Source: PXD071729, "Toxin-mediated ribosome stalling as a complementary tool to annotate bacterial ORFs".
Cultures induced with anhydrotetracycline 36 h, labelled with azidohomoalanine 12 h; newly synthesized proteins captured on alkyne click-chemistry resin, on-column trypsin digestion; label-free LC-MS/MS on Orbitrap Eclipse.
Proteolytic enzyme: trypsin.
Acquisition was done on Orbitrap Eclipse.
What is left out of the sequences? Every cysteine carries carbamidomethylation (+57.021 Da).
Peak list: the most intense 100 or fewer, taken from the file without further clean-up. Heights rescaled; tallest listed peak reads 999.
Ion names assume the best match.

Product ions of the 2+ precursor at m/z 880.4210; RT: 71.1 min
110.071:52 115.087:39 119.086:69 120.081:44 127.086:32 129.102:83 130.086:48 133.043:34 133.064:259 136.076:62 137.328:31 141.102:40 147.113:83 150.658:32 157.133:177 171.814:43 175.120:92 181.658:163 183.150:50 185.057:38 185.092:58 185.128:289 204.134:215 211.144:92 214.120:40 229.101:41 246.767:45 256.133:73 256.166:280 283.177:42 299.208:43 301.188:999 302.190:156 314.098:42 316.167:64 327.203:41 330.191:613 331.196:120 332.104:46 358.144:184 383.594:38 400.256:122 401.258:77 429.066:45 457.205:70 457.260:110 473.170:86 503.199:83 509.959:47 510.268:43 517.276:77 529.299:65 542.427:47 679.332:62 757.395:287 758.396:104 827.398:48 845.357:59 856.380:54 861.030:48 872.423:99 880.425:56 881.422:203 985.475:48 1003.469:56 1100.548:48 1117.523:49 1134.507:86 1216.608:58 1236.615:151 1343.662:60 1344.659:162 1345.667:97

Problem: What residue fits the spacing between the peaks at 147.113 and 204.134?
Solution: Gap 57.021: glycine (G), residue mass 57.021.

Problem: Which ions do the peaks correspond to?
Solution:
y1 +K 147.11
y2 +G 204.13
y3 +P 301.19
y4 +V 400.26
y5 +E 529.30
y7 +PM 757.40
y8 +D 872.42
b2 +LA 185.13
b3 +A 256.17
b4 +A 327.20
y1-H2O 129.10
y1-NH3 130.09
y3-H2O 283.18
b7-H2O 510.27
a2 157.13
a4 299.21
prec²⁺ 880.43
internal-AAA 214.12
internal-PM 229.10
internal-PME 358.14
internal-DPME 473.17
immonium C(cam) 133.04
y3 M+1 302.19
y7 M+1 758.40

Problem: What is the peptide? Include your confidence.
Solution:
1) LAAAGGSSCLDPMEVPGK (almost certain, 99%)

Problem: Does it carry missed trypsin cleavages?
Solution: Zero missed sites.

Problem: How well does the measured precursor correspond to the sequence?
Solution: Theory gives m/z 880.4213; the error is then -0.3 ppm.

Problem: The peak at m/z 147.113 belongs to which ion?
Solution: Peak at m/z 147.113, assigned y1: the last residue (K), charge 1+.